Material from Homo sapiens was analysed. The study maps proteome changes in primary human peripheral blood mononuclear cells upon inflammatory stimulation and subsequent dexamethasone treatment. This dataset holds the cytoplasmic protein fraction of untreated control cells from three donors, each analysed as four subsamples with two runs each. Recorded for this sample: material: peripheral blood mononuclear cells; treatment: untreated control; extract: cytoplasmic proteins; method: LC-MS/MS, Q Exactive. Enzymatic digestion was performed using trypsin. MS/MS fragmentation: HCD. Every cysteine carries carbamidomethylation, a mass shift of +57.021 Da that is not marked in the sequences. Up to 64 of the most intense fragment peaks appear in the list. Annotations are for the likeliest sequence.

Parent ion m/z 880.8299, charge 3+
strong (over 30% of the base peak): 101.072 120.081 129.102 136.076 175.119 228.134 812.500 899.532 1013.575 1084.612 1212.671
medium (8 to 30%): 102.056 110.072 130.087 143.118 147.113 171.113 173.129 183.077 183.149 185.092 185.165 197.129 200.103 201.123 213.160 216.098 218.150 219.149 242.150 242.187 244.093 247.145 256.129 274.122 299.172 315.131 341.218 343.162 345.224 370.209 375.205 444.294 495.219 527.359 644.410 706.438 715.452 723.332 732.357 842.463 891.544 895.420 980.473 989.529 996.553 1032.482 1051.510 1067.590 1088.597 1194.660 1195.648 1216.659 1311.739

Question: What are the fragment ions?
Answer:
| m/z | ion |
|---|---|
| 175.12 | y1 +R |
| 345.22 | y3 +GL |
| 444.29 | y4 +V |
| 644.41 | y6 +SL |
| 715.45 | y7 +A |
| 812.50 | y8 +P |
| 899.53 | y9 +S |
| 1013.58 | y10 +N |
| 1084.61 | y11 +A |
| 1212.67 | y12 +Q |
| 1311.74 | y13 +V |
| 242.19 | b2 +LK |
| 842.46 | b8 |
| 989.53 | b9 +F |
| 1088.60 | b10 +V |
| 1216.66 | b11 +Q |
| 996.55 | y10-NH3 |
| 1067.59 | y11-NH3 |
| 1194.66 | y12-H2O |
| 1195.65 | y12-NH3 |
| 143.12 | int. GI-CO |
| 171.11 | int. GI |
| 173.13 | int. SI-CO |
| 185.09 | int. SP |
| 185.17 | int. LV-CO |
| 200.10 | int. QA |
| 201.12 | int. SI |
| 213.16 | int. LV |
| 219.15 | int. FV-CO |
| 228.13 | int. VQ |
| 242.15 | int. QL |
| 247.15 | int. FV |
| 256.13 | int. SPA |
| 299.17 | int. VQA |
| 341.22 | int. VQL |
| 343.16 | int. SPAS |
| 375.21 | int. FVQ |
| 101.07 | immonium Q |
| 120.08 | immonium F |

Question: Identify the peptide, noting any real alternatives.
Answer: LKSIDN[Deamidated]GIFVQLVQANSPASLVGLR
How sure: firm, 99%

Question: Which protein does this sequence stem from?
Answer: Syntenin-1 (SDCBP, O00560), residues 129 to 153.

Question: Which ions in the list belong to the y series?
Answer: y1, y3, y4, y6, y7, y8, y9, y10, y11, y12 and y13.

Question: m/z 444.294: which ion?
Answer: The ion observed at m/z 444.294 is y4. It represents the last 4 residues (VGLR), charge 1+.